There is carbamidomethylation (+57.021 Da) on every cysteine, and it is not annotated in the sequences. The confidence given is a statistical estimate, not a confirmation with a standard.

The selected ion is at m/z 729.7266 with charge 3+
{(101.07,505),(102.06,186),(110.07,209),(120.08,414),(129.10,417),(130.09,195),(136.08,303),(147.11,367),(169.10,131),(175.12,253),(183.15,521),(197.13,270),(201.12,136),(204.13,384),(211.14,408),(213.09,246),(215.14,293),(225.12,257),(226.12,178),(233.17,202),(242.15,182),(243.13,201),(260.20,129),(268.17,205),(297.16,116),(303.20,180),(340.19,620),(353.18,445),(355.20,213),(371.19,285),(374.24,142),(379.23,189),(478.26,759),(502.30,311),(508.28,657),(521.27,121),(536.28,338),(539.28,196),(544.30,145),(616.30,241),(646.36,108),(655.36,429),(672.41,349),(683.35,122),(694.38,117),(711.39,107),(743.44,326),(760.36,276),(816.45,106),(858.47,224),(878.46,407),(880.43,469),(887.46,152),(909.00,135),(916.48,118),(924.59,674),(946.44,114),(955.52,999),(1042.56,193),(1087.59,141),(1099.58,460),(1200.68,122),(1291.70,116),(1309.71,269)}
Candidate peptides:
1. Q[Deamidated]LQPAPLEPLGSPDAGLGAAVGK 90%
2. QLQ[Deamidated]PAPLEPLGSPDAGLGAAVGK 5%
Localization is not certain.
Formula: C97H159N25O32
Calculated monoisotopic mass: 2186.1583 Da
Intensity explained: 71%
Bond coverage: 15 of 22
Protein match: Sorting nexin-4 (SNX4, O95219)
Location: 11-33
Species: Homo sapiens
Explained peaks, taking the likeliest candidate: y1 +K at 147.11, y2 +G at 204.13, y3 +V at 303.20, y4 +A at 374.24, y6 +GA at 502.30, y8 +GL at 672.41, y9 +A at 743.44, y10 +D at 858.47, y11 +P at 955.52, y11++ at 478.26, y12 +S at 1042.56, y13 +G at 1099.58, y15 +PL at 1309.71, y15++ at 655.36, y20++ at 909.00, b2 +Q[Deamidated]L at 243.13, b3 +Q at 371.19, b5 +PA at 539.28, b8 +PLE at 878.46, y1-H2O at 129.10, y1-NH3 at 130.09, y15-H2O at 1291.70, y15-H2O++ at 646.36, b2-H2O at 225.12, b3-H2O at 353.18, b5-H2O at 521.27, a1 at 102.06, a2 at 215.14, int PA at 169.10, int PL-CO at 183.15, int PL at 211.14, int PD at 213.09, int QP at 226.12, int LQ at 242.15, int PLG at 268.17, int QPA at 297.16, int PLE at 340.19, int PLGS at 355.20, int PAPL at 379.23, int PAPLE at 508.28, immonium Q at 101.07

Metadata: Sample origin: Homo sapiens. Recorded for this sample: material: bladder tissue; method: LC-MS/MS, Q Exactive HF. Digestion protease: trypsin. Spectra were acquired by HCD fragmentation.